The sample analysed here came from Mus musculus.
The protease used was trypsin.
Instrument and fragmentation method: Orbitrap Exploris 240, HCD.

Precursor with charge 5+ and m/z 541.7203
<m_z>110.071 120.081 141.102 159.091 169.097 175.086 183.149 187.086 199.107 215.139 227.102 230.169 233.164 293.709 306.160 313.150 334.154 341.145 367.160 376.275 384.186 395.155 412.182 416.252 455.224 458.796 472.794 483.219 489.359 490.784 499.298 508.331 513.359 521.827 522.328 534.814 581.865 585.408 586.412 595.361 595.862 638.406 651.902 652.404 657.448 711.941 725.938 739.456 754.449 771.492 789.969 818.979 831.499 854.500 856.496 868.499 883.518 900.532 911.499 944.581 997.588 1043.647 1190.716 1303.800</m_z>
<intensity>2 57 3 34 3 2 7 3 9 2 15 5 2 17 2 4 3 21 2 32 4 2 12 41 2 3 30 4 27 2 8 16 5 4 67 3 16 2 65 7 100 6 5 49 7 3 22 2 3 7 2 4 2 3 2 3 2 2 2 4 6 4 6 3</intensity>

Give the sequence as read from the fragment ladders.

The 5+ precursor ion, m/z 541.7203, has neutral mass 2703.565 Da.

With water plus a proton (19.018) as the starting point, the y ladder from the C-terminus reads:
y1 376.275: +357.257 = K(+229.16)
y2 489.359: +113.084 = L/I
y3 586.412: +97.053 = P
y4 657.448: +71.036 = A
y5 771.492: +114.044 = N
y6 900.532: +129.040 = E
y7 997.588: +97.056 = P
Final y -> MH+: 1706.98 = an open gap

b fragments, read from the N-terminus, starting with one proton (1.007):
b? 831.499: +830.492 = an open gap
b? 944.581: +113.082 = L/I
b? 1043.647: +99.066 = V
b? 1190.716: +147.069 = F
b? 1303.800: +113.084 = L/I

The complement of y 997.588 lies 404.19 from b 1303.800: an open gap

Together the steps give [830.492 Da]LVFL[404.19 Da]PENAPLK[TMT6plex], with each open stretch written as its mass. Each L may be isoleucine.

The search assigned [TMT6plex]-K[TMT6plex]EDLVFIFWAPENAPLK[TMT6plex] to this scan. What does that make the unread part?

[TMT6plex]-K[TMT6plex]ED accounts for the 830.492 gap (calc. 830.490).
FWA accounts for the 404.19 gap (calc. 404.185).
Total: 2703.561 Da calculated, 2703.565 Da from the precursor.

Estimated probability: 0.99
Peak assignments: 120.081 is immonium F, 141.102 is int(AP-CO), 159.091 is immonium W, 169.097 is int(AP), 199.107 is int(PE-CO), 227.102 is int(PE), 230.169 is intact tag, 293.709 is y3^2+, 306.160 is int(FW-CO), 334.154 is int(FW), 341.145 is int(PEN), 376.275 is y1, 412.182 is int(APEN), 416.252 is b3^2+, 472.794 is b4^2+, 489.359 is y2, 490.784 is y7-NH3^2+, 499.298 is y7^2+, 522.328 is b5^2+, 534.814 is y8^2+, 586.412 is y3, 595.862 is b6^2+, 652.404 is b7^2+, 657.448 is y4, 725.938 is b8^2+, 771.492 is y5, 818.979 is b9^2+, 831.499 is b3, 854.500 is b10^2+, 900.532 is y6, 944.581 is b4, 997.588 is y7, 1043.647 is b5, 1190.716 is b6, 1303.800 is b7